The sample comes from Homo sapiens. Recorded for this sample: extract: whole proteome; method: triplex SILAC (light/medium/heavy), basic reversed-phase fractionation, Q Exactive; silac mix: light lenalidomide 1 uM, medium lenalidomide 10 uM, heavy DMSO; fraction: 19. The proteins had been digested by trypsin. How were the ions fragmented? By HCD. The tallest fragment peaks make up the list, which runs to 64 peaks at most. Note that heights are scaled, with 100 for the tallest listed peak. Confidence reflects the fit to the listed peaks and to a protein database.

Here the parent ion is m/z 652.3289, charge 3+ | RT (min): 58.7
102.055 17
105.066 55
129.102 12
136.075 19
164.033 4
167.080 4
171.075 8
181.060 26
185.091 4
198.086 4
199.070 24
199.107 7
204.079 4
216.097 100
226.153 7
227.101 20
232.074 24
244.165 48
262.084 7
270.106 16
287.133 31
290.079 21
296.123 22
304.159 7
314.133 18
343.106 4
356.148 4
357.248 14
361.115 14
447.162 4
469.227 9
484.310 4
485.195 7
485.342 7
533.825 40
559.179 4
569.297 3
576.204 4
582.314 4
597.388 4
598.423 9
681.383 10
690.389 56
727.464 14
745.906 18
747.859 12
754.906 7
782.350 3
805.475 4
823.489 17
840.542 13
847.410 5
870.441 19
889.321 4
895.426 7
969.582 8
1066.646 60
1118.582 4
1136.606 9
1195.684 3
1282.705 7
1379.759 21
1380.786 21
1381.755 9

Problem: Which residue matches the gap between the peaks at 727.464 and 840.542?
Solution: Difference 113.078, in line with leucine or isoleucine (L/I) (residue mass 113.084).

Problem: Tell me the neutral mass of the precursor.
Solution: It is 1953.965 Da, since (m/z − 1.00728) × 3 gives that value.

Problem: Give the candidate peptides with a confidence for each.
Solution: SQAC(+57.02)EPSEPEIEIKLPK
Assignment confidence: high

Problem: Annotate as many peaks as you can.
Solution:
- 102.055: imm(E)
- 129.102: y(1)-H2O
- 167.080: PS-H2O internal
- 185.091: PS internal
- 198.086: b(2)-H2O
- 199.070: b(2)-NH3
- 199.107: EP-CO internal
- 204.079: AC(+57.02)-CO internal
- 216.097: b(2)
- 226.153: y(2)-H2O
- 227.101: EP internal
- 232.074: AC(+57.02) internal
- 244.165: y(2)
- 262.084: C(+57.02)E-CO internal
- 270.106: b(3)-NH3
- 287.133: b(3)
- 290.079: C(+57.02)E internal
- 296.123: EPS-H2O internal
- 314.133: EPS internal
- 343.106: AC(+57.02)E-H2O internal
- 357.248: y(3)
- 361.115: AC(+57.02)E internal
- 447.162: b(4)
- 469.227: EPEI internal
- 484.310: IEIK internal
- 485.342: y(4)
- 533.825: y(9)(2+)
- 559.179: b(5)-NH3
- 576.204: b(5)
- 598.423: y(5)
- 681.383: y(12)-H2O(2+)
- 690.389: y(12)(2+)
- 727.464: y(6)
- 745.906: y(13)-H2O(2+)
- 754.906: y(13)(2+)
- 840.542: y(7)
- 847.410: b(15)-H2O(2+)
- 870.441: y(15)(2+)
- 889.321: b(8)
- 969.582: y(8)
- 1066.646: y(9)
- 1195.684: y(10)
- 1282.705: y(11)
- 1379.759: y(12)

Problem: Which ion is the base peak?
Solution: m/z 216.097 is assigned as b(2), that is, the first 2 residues (SQ), charge 1+.

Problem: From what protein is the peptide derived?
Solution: DNA (cytosine-5)-methyltransferase 1 (DNMT1, P26358), residues 1122 to 1138.

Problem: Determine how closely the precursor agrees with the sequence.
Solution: Calc. m/z 652.3312, error -3.5 ppm.